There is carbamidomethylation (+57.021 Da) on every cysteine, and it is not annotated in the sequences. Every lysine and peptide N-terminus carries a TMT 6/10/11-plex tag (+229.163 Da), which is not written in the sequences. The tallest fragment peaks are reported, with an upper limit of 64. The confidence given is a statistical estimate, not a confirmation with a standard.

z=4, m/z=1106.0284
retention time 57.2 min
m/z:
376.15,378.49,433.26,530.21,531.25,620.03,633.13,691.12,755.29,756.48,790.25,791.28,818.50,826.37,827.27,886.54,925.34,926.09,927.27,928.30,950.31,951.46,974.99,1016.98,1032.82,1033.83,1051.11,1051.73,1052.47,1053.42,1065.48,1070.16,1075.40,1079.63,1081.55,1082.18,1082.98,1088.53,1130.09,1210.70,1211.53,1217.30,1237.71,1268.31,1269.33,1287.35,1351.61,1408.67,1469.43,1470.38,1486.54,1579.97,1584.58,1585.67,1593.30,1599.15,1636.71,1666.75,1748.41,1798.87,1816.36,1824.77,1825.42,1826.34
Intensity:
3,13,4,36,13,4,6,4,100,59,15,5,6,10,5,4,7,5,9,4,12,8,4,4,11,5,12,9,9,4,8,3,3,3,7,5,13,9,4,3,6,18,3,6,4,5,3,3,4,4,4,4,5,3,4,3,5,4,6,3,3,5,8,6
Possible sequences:
  VTCTVCTPDGSEVDVDVVENEDGTFDIFYTAPQPGK selected as M+1 - low
  VTCTVCTPDGSEVDVDVVEN[Deamidated]EDGTFDIFYTAPQPGK - very low
  VTCTVCTPDGSEVDVDVVENEDGTFDIFYTAPQ[Deamidated]PGK - very low
Precursor neutral mass: 4420.084 Da (M+1 peak)
Peak labels for the first candidate: 376.15: y1 | 378.49: y5 2+ | 433.26: y2 | 530.21: y3 | 531.25: y3 iso1 | 691.12: b4 | 755.29: y5 | 756.48: y5 iso1 | 790.25: b5 | 791.28: b5 iso1 | 826.37: y6 | 827.27: y6 iso1 | 927.27: y7 | 928.30: y7 iso1 | 950.31: b6 | 951.46: b6 iso1 | 1032.82: b17 2+ | 1636.71: y28 2+

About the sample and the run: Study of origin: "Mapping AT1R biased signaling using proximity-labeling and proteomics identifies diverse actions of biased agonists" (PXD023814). This sample is of Homo sapiens origin. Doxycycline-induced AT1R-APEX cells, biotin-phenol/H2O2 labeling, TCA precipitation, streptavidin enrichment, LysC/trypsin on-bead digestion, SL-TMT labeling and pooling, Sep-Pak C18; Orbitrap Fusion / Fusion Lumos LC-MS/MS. Sample conditions: material: cells (streptavidin-enriched proximity-labeled proteins); genotype: doxycycline-inducible AT1R-APEX overexpression; extract: biotin-streptavidin enrichment; method: TMT multiplexed labeling, Orbitrap. Peptides were produced with trypsin as the protease. The data were collected using CID fragmentation. Fragment m/z values are accurate only to about 0.5.